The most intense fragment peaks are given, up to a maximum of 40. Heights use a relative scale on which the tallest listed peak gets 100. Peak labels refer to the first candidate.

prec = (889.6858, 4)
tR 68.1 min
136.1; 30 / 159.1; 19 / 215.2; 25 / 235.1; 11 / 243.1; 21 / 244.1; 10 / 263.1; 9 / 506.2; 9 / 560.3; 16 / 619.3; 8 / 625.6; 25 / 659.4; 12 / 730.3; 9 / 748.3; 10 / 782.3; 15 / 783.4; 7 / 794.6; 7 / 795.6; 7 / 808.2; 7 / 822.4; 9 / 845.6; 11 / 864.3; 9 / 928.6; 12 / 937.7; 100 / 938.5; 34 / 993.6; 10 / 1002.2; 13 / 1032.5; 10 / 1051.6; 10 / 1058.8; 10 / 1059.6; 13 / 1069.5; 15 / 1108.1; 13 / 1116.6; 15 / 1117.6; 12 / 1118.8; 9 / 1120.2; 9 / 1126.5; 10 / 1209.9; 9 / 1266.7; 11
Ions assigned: {"y6": 782.3, "y8": 1032.5, "y14 2+": 845.6, "y16 2+": 937.7, "y16 3+": 625.6, "y17 2+": 1002.2, "y19 2+": 1116.6, "y20 2+": 1209.9, "y21 2+": 1266.7, "b2": 243.1, "b6": 748.3, "y16-H2O 2+": 928.6, "y16-H2O 3+": 619.3, "b6-H2O": 730.3, "a2": 215.2, "immonium Y": 136.1, "immonium W": 159.1, "y6 iso1": 783.4}
Proposed peptides:
1. EILYNDIYNWDNEPSTNTLEVHIHNLRDK: 90%
Modifications: none | Chemical formula: C157H235N43O52 | Calculated monoisotopic mass: 3554.7066 Da | Error: +2.1 ppm | Cleavages seen: 10 of 28

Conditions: For digestion, trypsin was used. Instrument: Orbitrap Fusion, HCD. MS2 resolution: low (0.5 m/z tolerance).